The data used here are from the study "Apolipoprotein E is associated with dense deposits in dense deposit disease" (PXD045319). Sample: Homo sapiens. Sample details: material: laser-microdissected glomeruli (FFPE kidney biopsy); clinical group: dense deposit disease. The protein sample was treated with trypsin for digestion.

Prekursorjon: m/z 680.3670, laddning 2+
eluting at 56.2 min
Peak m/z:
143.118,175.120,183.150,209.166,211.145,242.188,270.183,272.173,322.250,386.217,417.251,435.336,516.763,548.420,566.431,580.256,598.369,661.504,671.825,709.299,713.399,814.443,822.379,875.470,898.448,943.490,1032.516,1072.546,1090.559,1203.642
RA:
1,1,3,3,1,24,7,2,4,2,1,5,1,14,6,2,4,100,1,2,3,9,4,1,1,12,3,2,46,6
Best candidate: [+57.0215]-VLFETDLVNPR, probability 0.80 / something else, probability 0.20
Fragment assignments: [(175.120, "y1"), (242.188, "a2"), (270.183, "b2"), (272.173, "y2"), (386.217, "y3"), (417.251, "b3"), (598.369, "y5"), (713.399, "y6"), (814.443, "y7"), (943.490, "y8"), (1072.546, "y9-H2O"), (1090.559, "y9"), (1203.642, "y10")]